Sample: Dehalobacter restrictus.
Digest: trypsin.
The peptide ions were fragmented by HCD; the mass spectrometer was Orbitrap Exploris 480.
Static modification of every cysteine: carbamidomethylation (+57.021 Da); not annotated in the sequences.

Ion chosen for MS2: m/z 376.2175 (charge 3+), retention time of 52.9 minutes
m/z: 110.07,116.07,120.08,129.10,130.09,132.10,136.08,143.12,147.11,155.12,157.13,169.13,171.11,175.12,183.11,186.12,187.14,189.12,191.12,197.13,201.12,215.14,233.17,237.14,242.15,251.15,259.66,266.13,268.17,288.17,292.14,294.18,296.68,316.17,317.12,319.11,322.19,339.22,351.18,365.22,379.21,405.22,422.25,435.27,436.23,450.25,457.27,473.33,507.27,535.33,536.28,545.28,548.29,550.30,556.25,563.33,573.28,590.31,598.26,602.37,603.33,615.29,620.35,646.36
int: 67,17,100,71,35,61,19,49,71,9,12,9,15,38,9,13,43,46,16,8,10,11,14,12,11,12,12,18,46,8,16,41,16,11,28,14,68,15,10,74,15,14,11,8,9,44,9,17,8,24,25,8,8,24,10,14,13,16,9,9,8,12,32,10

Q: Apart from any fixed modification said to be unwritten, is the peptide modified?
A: The answer is no.

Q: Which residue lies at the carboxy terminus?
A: Lysine (K).

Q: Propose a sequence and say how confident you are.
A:
- NVHIQGIAFK (confident)

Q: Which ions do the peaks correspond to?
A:
| m/z | ion |
|---|---|
| 147.11 | y_1 +K |
| 294.18 | y_2 +F |
| 365.22 | y_3 +A |
| 183.11 | y_3 2+ |
| 535.33 | y_5 +GI |
| 457.27 | y_8 2+ +HIQ |
| 351.18 | b_3 +NVH |
| 129.10 | y_1-H2O |
| 130.09 | y_1-NH3 |
| 646.36 | y_6-NH3 |
| 316.17 | b_6-H2O 2+ |
| 186.12 | a_2 |
| 242.15 | internal-GIA |
| 379.21 | internal-HIQ |
| 436.23 | internal-HIQG |
| 110.07 | Imm-H |
| 120.08 | Imm-F |